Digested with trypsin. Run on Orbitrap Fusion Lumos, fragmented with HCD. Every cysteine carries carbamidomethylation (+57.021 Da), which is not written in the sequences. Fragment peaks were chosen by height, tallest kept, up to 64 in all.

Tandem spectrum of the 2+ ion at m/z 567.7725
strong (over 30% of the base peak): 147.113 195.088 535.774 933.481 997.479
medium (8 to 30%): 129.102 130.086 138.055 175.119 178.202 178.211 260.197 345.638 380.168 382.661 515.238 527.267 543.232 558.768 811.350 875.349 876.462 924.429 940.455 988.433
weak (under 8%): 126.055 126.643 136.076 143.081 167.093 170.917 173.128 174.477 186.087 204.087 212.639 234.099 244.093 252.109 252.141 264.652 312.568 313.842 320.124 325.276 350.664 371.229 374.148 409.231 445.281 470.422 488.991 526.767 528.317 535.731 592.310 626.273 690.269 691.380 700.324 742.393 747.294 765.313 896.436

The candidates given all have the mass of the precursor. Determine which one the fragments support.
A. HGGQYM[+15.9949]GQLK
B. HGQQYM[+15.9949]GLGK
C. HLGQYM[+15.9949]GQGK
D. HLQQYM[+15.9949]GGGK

Result: A, HGGQYM[+15.9949]GQLK. b and y ions that find a matching peak: 16 for A, 5 for B, 3 for C and 3 for D.

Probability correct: 99%
Ion assignments: [(129.102, "y(1)-H2O+"), (130.086, "y(1)-NH3+"), (136.076, "immonium Y"), (147.113, "y(1)+"), (167.093, "a(2)+"), (186.087, "internal GQ"), (195.088, "b(2)+"), (234.099, "b(3)-H2O+"), (252.109, "b(3)+"), (260.197, "y(2)+"), (345.638, "b(6)++"), (371.229, "y(3)-NH3+"), (374.148, "b(7)++"), (380.168, "b(4)+"), (445.281, "y(4)+"), (515.238, "a(5)+"), (528.317, "y(5)-CH4SO+"), (535.774, "precursor-CH4SO++"), (543.232, "b(5)+"), (558.768, "precursor-H2O++"), (592.310, "y(5)+"), (626.273, "b(6)-CH4SO+"), (690.269, "b(6)+"), (691.380, "y(6)-CH4SO+"), (747.294, "b(7)+"), (811.350, "b(8)-CH4SO+"), (875.349, "b(8)+"), (876.462, "y(8)-CH4SO+"), (924.429, "b(9)-CH4SO+"), (933.481, "y(9)-CH4SO+"), (940.455, "y(8)+"), (988.433, "b(9)+"), (997.479, "y(9)+")]